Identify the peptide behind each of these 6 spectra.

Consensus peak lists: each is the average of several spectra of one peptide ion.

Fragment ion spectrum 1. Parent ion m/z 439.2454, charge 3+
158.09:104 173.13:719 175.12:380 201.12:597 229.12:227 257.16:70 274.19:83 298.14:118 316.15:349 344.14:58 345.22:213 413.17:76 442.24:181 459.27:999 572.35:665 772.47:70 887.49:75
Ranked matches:
1. SLDLDSIINAVR (confident, 99%)
Mods: none; Bond coverage: 9 of 11
Identified fragments:
158.09 104 y1-NH3
173.13 719 a2
175.12 380 y1
201.12 597 b2
229.12 227 internal-LD
257.16 70 y2-NH3
274.19 83 y2
298.14 118 b3-H2O
316.15 349 b3
344.14 58 internal-DLD
345.22 213 y3
413.17 76 none
442.24 181 y4-NH3
459.27 999 y4
572.35 665 y5
772.47 70 y7
887.49 75 y8

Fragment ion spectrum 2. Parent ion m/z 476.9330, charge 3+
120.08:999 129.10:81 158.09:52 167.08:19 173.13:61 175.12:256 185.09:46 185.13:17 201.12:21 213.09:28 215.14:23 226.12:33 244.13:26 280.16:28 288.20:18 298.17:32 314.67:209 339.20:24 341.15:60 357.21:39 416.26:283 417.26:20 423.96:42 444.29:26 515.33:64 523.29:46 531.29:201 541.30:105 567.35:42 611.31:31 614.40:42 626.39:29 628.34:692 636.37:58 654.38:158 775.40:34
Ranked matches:
1. DKLPSLFPDQLR (confident, 99%)
Mods: none; Bond coverage: 9 of 11; Source protein: Cytosolic phospholipase A2 epsilon (PLA2G4E, Q3MJ16); Protein positions: 446-457; Species: Homo sapiens
Identified fragments:
120.08 999 imm. F
129.10 81 none
158.09 52 y1-NH3
167.08 19 internal-PS-H2O
173.13 61 internal-SL-CO
175.12 256 y1
185.09 46 internal-PS
185.13 17 none
201.12 21 internal-SL
213.09 28 internal-PD
215.14 23 none
226.12 33 b2-H2O
244.13 26 b2
280.16 28 internal-LPS-H2O
288.20 18 y2
298.17 32 internal-LPS
314.67 209 y5^2
339.20 24 b3-H2O
341.15 60 internal-PDQ
357.21 39 b3
416.26 283 y3
417.26 20 y3 M+1
423.96 42 none
444.29 26 none
515.33 64 none
523.29 46 b5-H2O
531.29 201 y4
541.30 105 b5
567.35 42 none
611.31 31 y5-NH3
614.40 42 none
626.39 29 a6
628.34 692 y5
636.37 58 b6-H2O
654.38 158 b6
775.40 34 y6

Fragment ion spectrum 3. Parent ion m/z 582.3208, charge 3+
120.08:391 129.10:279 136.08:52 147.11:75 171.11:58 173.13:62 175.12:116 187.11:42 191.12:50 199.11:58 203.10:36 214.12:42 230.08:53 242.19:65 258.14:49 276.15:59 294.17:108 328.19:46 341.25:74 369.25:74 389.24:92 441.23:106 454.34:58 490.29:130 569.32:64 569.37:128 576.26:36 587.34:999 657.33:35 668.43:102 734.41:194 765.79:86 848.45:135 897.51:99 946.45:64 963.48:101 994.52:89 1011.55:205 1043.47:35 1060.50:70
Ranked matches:
1. IKVLDVNDNFPTLEK (confident, 99%)
Mods: none; Bond coverage: 13 of 14; Source protein: Desmoglein-4 (DSG4, Q86SJ6); Protein positions: 257-271; Species: Homo sapiens
Identified fragments:
120.08 391 imm. F
129.10 279 y1-H2O
136.08 52 none
147.11 75 y1
171.11 58 internal-PT-CO
173.13 62 none
175.12 116 none
187.11 42 none
191.12 50 none
199.11 58 internal-PT
203.10 36 none
214.12 42 internal-VN
230.08 53 internal-ND
242.19 65 b2
258.14 49 y2-H2O
276.15 59 y2
294.17 108 y5^2
328.19 46 internal-VLD
341.25 74 b3
369.25 74 none
389.24 92 y3
441.23 106 internal-PTLE
454.34 58 b4
490.29 130 y4
569.32 64 y5-H2O
569.37 128 b5
576.26 36 none
587.34 999 y5
657.33 35 none
668.43 102 b6
734.41 194 y6
765.79 86 none
848.45 135 y7
897.51 99 b8
946.45 64 y8-NH3
963.48 101 y8
994.52 89 b9-NH3
1011.55 205 b9
1043.47 35 none
1060.50 70 y9-NH3

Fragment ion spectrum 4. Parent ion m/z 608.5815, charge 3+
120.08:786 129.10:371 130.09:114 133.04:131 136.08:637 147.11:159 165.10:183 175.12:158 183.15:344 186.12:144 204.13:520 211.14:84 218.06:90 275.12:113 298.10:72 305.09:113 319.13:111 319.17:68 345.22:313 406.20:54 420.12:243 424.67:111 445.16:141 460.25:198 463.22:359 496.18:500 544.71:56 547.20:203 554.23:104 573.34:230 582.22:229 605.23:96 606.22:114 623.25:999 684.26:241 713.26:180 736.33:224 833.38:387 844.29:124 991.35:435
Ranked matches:
1. FC[+57.0215]HHMYDPIC[+57.0215]GSDGK (confident, 99%)
Mods: carbamidomethylation on C2 and carbamidomethylation on C10; Bond coverage: 11 of 14; Source protein: Serine protease inhibitor Kazal-type 9 (SPINK9, Q5DT21); Protein positions: 45-59; Species: Homo sapiens
Identified fragments:
120.08 786 imm. F
129.10 371 y1-H2O
130.09 114 y1-NH3
133.04 131 imm. C(cam)
136.08 637 imm. Y
147.11 159 y1
165.10 183 none
175.12 158 none
183.15 344 internal-PI-CO
186.12 144 y2-H2O
204.13 520 y2
211.14 84 internal-PI
218.06 90 internal-C[+57.0215]G
275.12 113 internal-HH
298.10 72 internal-C[+57.0215]H
305.09 113 internal-C[+57.0215]GS
319.13 111 none
319.17 68 y3
345.22 313 none
406.20 54 y4
420.12 243 internal-C[+57.0215]GSD
424.67 111 none
445.16 141 b3
460.25 198 none
463.22 359 y5
496.18 500 b7^2
544.71 56 b8^2
547.20 203 internal-HMYD
554.23 104 a4
573.34 230 none
582.22 229 b4
605.23 96 y6-H2O
606.22 114 y6-NH3
623.25 999 y6
684.26 241 none
713.26 180 b5
736.33 224 y7
833.38 387 y8
844.29 124 none
991.35 435 b7

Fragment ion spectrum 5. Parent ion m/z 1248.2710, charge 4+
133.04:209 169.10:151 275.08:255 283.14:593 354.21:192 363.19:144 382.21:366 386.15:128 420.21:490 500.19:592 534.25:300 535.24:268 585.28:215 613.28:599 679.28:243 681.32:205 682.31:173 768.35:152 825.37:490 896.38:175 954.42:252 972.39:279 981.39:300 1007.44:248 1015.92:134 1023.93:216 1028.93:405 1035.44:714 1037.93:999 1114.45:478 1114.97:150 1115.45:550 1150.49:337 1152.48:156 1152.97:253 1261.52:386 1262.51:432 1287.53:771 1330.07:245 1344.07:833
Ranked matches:
1. TSC[+57.0215]SSRPC[+57.0215]VPPSC[+57.0215]HSC[+57.0215]TLPGAC[+57.0215]NIPANVSNC[+57.0215]NWFC[+57.0215]EGSFNGSEK (probable, 90%)
Mods: carbamidomethylation on C3, carbamidomethylation on C8, carbamidomethylation on C13, carbamidomethylation on C16, carbamidomethylation on C22, carbamidomethylation on C31 and carbamidomethylation on C35; Bond coverage: 17 of 43; Source protein: Keratin, type I cuticular Ha1 (KRT31, Q15323); Protein positions: 14-57; Species: Homo sapiens
Identified fragments:
133.04 209 imm. C(cam)
169.10 151 internal-PA
275.08 255 internal-C[+57.0215]N
283.14 593 internal-PAN
354.21 192 none
363.19 144 y3
382.21 366 internal-PANV
386.15 128 internal-PGAC[+57.0215]
420.21 490 y4
500.19 592 internal-PGAC[+57.0215]N
534.25 300 y5
535.24 268 none
585.28 215 none
613.28 599 internal-PGAC[+57.0215]NI
679.28 243 b6
681.32 205 y6
682.31 173 y6 M+1
768.35 152 y7
825.37 490 y8
896.38 175 b24^3
954.42 252 y9
972.39 279 b17-H2O^2
981.39 300 b17^2
1007.44 248 a9
1015.92 134 none
1023.93 216 none
1028.93 405 b18-H2O^2
1035.44 714 b9
1037.93 999 b18^2
1114.45 478 y10
1114.97 150 b20^2
1115.45 550 y10 M+1
1150.49 337 b21^2
1152.48 156 y20^2
1152.97 253 y20^2 M+1
1261.52 386 y11
1262.51 432 y11 M+1
1287.53 771 b23^2
1330.07 245 none
1344.07 833 b24^2

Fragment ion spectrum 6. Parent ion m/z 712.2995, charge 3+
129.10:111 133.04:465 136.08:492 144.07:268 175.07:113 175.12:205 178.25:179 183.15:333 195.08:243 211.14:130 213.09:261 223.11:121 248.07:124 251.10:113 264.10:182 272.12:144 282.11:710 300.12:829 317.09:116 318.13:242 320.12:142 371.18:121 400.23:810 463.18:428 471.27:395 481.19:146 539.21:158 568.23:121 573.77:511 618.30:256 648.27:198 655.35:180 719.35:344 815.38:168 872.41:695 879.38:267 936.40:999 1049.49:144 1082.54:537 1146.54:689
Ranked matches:
1. [+42.0106]-TSSYSSSSC[+57.0215]PLGC[+57.0215]TM[+15.9949]APGAR (confident, 99%)
Mods: acetylation on the N-terminus, carbamidomethylation on C9, carbamidomethylation on C13 and oxidation on M15; Bond coverage: 13 of 19; Source protein: Keratin, type I cuticular Ha8 (KRT38, O76015); Protein positions: 2-21; Species: Homo sapiens
Identified fragments:
129.10 111 none
133.04 465 imm. C(cam)
136.08 492 imm. Y
144.07 268 b1
175.07 113 internal-SS
175.12 205 y1
178.25 179 none
183.15 333 internal-PL-CO
195.08 243 none
211.14 130 internal-PL
213.09 261 b2-H2O
223.11 121 internal-SY-CO
248.07 124 internal-SC[+57.0215]
251.10 113 internal-SY
264.10 182 none
272.12 144 none
282.11 710 none
300.12 829 b3-H2O
317.09 116 none
318.13 242 b3
320.12 142 internal-TM[+15.9949]A
371.18 121 internal-C[+57.0215]PL
400.23 810 y4
463.18 428 b4-H2O
471.27 395 y5
481.19 146 b4
539.21 158 none
568.23 121 b5
573.77 511 y11^2
618.30 256 y6
648.27 198 none
655.35 180 y7-CH4SO
719.35 344 y7
815.38 168 y8-CH4SO
872.41 695 y9-CH4SO
879.38 267 y8
936.40 999 y9
1049.49 144 y10
1082.54 537 y11-CH4SO
1146.54 689 y11

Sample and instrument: Species sampled: Homo sapiens. MS/MS fragmentation: HCD.